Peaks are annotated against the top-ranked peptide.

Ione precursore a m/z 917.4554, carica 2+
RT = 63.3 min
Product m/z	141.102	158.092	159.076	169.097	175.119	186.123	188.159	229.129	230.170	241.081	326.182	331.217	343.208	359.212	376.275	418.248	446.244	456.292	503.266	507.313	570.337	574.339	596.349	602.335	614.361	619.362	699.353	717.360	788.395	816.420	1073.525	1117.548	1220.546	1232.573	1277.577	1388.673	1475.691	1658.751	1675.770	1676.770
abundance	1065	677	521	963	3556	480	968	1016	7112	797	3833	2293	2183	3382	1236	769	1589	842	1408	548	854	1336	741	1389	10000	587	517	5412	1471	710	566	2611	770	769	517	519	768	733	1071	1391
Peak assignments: 175.12 y1 +R; 343.21 y3 +PA; 456.29 y4 +L; 614.36 y6 +GT; 816.42 y8 +SD; 1117.55 y11 +AET; 1232.57 y12 +D; 1388.67 y14 +GV; 1475.69 y15 +S; 359.21 b1 +[TMT6plex]-E; 446.24 b2 +S; 503.27 b3 +G; 602.34 b4 +V; 717.36 b5 +D; 788.40 b6 +A; 1220.55 b10; 1277.58 b11 +G; 158.09 y1-NH3; 229.13 y2-NH3; 326.18 y3-NH3; 596.35 y6-H2O; 699.35 b5-H2O; 331.22 a1; 418.25 a2; 574.34 a4; 141.10 internal-PA-CO; 159.08 internal-GT; 169.10 internal-PA; 230.17 cleaved tag
Best candidate: [TMT6plex]-ESGVDAETSDGTLPAR, probability 0.99
Mods: a TMT 6/10/11-plex tag on the N-terminus
Molecular formula: C72[13C]4H125N20[15N]O31
Calculated mass: 1832.8955 Da
Bonds covered: 12 of 15
Neutral mass: 1832.896 Da
Specificity: one end was not made by the enzyme
Order taken from the database: E7-T8, S9-D10, P14-A15

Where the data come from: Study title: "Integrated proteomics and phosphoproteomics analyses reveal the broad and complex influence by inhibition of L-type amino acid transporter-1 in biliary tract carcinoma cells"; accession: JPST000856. Organism of origin: Homo sapiens. Recorded for this sample: strain: KKU-100; material: biliary tract cancer cells; extract: whole proteome. The enzyme used for digestion was trypsin. The spectra were recorded on Q Exactive.